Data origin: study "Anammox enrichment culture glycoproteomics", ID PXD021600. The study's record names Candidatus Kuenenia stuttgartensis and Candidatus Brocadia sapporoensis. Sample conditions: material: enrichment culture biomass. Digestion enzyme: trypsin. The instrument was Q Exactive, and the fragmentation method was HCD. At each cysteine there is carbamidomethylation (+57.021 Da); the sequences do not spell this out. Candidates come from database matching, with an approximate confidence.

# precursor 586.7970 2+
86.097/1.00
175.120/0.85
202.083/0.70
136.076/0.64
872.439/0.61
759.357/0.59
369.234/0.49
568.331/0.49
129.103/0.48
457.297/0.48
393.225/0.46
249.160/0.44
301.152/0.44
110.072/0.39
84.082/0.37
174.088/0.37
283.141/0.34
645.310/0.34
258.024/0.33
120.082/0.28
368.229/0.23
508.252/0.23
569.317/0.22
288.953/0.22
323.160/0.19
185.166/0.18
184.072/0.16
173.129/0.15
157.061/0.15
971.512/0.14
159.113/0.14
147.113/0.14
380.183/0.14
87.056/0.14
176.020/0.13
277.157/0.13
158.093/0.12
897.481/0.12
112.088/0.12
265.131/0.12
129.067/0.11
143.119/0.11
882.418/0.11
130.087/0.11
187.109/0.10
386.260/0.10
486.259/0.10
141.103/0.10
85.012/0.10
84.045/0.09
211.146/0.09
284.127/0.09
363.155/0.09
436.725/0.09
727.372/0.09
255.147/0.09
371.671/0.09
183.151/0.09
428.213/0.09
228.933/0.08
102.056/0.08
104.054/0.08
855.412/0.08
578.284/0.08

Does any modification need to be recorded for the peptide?
No, there is none to report.

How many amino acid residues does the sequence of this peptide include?
Residues: 10.

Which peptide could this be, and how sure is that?
NSVLNHDFAR
Estimated confidence: high

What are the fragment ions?
y1 175.120
y3 393.225
y4 508.252
y5 645.310
y5++ 323.160
y6 759.357
y6++ 380.183
y7 872.439
y7++ 436.725
y8 971.512
y8++ 486.259
b2 202.083
b3 301.152
y1-NH3 158.093
y6-NH3++ 371.671
y7-NH3 855.412
y7-NH3++ 428.213
b2-H2O 184.072
b3-H2O 283.141
b3-NH3 284.127
a1 87.056
a2 174.088
prec-NH3++ 578.284
int(SV-CO) 159.113
int(SV) 187.109
L/I immonium 86.097
H immonium 110.072
R-NH3 immonium 112.088
F immonium 120.082

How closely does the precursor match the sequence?
The theoretical value, m/z 586.7940, yields a relative error of +5.1 ppm.

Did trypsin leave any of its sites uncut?
Missed cleavages: none.